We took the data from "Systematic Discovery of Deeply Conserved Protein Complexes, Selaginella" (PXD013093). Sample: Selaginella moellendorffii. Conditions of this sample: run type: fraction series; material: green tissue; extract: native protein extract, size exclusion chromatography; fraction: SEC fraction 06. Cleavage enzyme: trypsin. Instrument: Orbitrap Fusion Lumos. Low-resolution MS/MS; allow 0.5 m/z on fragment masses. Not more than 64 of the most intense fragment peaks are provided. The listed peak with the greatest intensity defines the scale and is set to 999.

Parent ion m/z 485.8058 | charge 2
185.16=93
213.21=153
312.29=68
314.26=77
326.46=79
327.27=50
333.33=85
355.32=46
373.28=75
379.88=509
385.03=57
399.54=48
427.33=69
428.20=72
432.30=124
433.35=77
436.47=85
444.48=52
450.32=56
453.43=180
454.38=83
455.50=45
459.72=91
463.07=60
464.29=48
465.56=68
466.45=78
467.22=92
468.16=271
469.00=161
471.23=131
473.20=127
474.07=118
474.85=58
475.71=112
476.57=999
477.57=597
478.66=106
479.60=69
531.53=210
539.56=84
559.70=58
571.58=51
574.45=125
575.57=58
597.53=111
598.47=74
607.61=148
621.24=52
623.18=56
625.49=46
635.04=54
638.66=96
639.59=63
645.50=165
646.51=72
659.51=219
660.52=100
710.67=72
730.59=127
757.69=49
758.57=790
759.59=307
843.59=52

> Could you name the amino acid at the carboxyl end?
Arginine, symbol R.

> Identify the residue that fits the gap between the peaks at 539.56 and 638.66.
gap=99.10; residue=valine (V); residue mass=99.07

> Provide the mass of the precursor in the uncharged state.
M = (m/z − 1.00728) × 2 = 969.597 Da.

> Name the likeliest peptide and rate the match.
IVVQVVSAR - 0.99

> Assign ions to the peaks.
  185.16 a2
  213.21 b2
  312.29 b3
  333.33 y3
  379.88 y7++
  432.30 y4
  476.57 prec-H2O++
  531.53 y5
  539.56 b5
  638.66 b6
  659.51 y6
  660.52 y6 iso1
  758.57 y7
  759.59 y7 iso1